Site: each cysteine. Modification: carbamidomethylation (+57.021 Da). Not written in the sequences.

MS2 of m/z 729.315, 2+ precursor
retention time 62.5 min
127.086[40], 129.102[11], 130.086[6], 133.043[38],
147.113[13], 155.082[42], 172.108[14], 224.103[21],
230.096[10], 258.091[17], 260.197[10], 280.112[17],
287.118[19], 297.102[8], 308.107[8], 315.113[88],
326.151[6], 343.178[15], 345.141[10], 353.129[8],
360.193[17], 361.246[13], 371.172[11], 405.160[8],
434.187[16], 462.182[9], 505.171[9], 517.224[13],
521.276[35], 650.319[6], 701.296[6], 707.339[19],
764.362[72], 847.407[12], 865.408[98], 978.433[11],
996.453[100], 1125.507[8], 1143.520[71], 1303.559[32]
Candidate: GPCFMTGGECTLK (99%)
Chemical formula: C60H96N16O20S3; Matched intensity: 88%; Backbone bonds with an ion: 11 of 12; Residues whose order the peaks leave open: G1-P2
Fragment assignments:
  127.086 a2
  129.102 y1-H2O
  130.086 y1-NH3
  133.043 imm(C(cam))
  147.113 y1
  155.082 b2
  230.096 int(PC-CO)
  258.091 int(PC)
  260.197 y2
  280.112 int(CF-CO)
  287.118 a3
  297.102 b3-H2O
  308.107 int(CF)
  315.113 b3
  345.141 int(TGGE)
  361.246 y3
  405.160 int(PCF)
  434.187 a4
  462.182 b4
  521.276 y4
  650.319 y5
  707.339 y6
  764.362 y7
  847.407 y8-H2O
  865.408 y8
  978.433 y9-H2O
  996.453 y9
  1125.507 y10-H2O
  1143.520 y10
  1303.559 y11

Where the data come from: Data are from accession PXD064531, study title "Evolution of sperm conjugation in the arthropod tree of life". Recorded for this sample: organism: Cuerna striata; material: spermatostyles (pooled from several males); extract: SDS-PAGE gel slice, in-gel tryptic digest; fraction: gel slice 3. Peptides were generated by digestion with trypsin. Mass spectrometer used: Orbitrap Fusion Lumos.